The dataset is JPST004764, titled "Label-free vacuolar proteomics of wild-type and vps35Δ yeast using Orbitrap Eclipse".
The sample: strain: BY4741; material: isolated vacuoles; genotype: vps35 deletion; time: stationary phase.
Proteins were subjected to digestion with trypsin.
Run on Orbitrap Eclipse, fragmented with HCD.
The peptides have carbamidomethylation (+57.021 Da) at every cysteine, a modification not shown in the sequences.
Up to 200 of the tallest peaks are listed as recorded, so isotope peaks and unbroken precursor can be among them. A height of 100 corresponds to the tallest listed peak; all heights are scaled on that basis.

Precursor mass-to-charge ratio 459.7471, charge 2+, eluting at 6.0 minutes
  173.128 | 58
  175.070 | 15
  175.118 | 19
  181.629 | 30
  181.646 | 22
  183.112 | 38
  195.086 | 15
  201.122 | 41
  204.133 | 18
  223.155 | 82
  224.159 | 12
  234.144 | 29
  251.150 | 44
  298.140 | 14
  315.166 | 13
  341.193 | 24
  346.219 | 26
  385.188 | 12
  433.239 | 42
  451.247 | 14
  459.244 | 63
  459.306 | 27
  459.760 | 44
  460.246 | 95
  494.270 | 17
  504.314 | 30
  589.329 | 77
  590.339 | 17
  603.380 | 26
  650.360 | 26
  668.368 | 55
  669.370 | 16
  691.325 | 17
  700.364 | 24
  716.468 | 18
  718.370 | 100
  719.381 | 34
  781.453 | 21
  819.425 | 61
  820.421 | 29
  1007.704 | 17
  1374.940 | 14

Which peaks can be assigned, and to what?
a2 173.128, b2-H2O 183.112, b2 201.122, y2 204.133, y3-NH3 315.166, y4 433.239, y6 589.329, y7-H2O 700.364, y7 718.370, y8 819.425, y8 iso1 820.421

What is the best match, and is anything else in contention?
VTEGVTQGK - very high, 99%

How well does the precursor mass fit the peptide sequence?
Calculated m/z: 459.7482; error: -2.4 ppm.